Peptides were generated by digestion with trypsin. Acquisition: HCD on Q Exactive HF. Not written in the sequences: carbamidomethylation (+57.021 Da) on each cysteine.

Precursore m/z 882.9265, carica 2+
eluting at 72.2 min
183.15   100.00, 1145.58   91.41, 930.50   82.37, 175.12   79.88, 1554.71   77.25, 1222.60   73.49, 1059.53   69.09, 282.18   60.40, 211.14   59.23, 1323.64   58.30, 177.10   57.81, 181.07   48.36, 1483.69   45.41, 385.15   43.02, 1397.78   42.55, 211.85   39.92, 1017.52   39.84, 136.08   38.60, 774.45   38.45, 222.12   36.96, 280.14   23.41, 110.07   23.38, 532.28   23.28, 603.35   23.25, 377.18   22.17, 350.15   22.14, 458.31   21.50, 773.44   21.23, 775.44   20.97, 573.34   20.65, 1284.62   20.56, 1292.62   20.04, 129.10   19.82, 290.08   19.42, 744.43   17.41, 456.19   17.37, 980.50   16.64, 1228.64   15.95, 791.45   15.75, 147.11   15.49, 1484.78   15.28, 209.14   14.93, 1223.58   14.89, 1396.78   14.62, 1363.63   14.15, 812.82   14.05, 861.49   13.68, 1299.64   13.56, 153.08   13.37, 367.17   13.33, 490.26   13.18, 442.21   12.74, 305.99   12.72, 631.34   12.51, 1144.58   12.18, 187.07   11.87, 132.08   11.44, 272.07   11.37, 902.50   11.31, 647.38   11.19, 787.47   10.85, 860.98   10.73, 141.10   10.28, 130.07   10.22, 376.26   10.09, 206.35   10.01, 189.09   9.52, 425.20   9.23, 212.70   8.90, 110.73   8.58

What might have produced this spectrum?
PLACTYEGELVELDR
Probability correct: 0.99

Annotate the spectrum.
* 183.15 = a2
* 930.50 = y8
* 175.12 = y1
* 1554.71 = y13
* 1222.60 = y10
* 1059.53 = y9
* 282.18 = b3
* 211.14 = b2
* 1323.64 = y11
* 1483.69 = y12
* 136.08 = imm Y
* 532.28 = y4
* 744.43 = y6
* 442.21 = b4
* 631.34 = y5
* 187.07 = int(EG)

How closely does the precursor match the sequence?
Theoretical m/z = 882.9273, thus error = -0.9 ppm.

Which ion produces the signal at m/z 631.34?
The peak at m/z 631.34 comes from y5, that is, the last 5 residues (VELDR), charge 1+.

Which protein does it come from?
Spore coat protein (sipL, Q181G7), residues 216 to 230.